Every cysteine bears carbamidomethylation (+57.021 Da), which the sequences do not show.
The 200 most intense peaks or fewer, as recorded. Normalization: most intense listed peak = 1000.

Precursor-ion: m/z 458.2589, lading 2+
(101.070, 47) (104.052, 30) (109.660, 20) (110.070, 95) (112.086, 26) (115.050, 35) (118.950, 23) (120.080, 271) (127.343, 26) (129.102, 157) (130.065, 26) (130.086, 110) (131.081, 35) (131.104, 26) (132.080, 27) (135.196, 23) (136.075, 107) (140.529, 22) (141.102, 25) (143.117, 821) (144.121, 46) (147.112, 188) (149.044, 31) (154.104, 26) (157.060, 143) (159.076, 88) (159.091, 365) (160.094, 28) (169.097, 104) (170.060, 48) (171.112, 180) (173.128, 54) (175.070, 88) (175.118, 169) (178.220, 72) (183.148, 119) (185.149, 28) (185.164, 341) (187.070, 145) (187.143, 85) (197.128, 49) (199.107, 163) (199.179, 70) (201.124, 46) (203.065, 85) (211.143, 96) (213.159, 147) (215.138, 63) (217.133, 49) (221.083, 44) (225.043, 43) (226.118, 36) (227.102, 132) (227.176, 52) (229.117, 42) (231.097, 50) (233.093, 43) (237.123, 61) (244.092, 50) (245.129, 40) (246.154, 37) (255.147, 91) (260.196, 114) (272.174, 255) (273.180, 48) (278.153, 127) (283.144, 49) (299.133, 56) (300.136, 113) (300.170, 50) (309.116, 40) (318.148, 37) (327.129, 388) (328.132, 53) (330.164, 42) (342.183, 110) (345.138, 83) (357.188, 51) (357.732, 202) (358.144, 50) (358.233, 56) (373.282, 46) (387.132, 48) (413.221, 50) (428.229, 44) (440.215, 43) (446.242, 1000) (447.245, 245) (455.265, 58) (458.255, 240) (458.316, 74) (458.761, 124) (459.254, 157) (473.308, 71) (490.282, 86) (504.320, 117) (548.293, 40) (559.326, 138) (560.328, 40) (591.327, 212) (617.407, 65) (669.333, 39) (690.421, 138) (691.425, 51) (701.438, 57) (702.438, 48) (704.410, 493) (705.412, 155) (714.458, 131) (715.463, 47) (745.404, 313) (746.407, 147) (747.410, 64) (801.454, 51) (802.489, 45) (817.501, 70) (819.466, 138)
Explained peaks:
104.052	imm(M)
129.102	y1-H2O+
130.086	y1-NH3+
143.117	a2+
144.121	a2+ isotope
147.112	y1+
159.091	imm(W)
160.094	imm(W) isotope
171.112	b2+
278.153	y2+
300.136	int PAM
357.188	b3+
413.221	int LPAM
428.229	y4-H2O+
446.242	y4+
447.245	y4+ isotope
458.255	prec++
559.326	y5+
560.328	y5+ isotope
745.404	y6+
746.407	y6+ isotope
747.410	y6+ 2nd isotope
Assignment: AVWLPAMK
Chance of being right: 98%
Next best: none in contention
Modified residues: none
Elemental formula: C44H70N10O9S
Theoretical neutral mass: 914.5048 Da
Precursor error: -1.7 ppm
Share of listed intensity explained: 36%
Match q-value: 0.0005
Further peaks fit a co-eluting peptide: SDPIMLLK (2+, m/z 458.76): b2+ 203.065, y2+ 260.196, y3+ 373.282, y4+ 504.320, y5+ 617.407, y6+ 714.458

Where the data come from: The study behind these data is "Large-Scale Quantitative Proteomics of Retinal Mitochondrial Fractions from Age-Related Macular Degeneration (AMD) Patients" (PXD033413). The sample material stems from Homo sapiens. Sample conditions: material: retinal pigment epithelium, organelle-enriched fraction; clinical group: no AMD (Minnesota Grading System stage 1). Proteins were proteolysed with trypsin. The spectra were recorded on Orbitrap Fusion Lumos.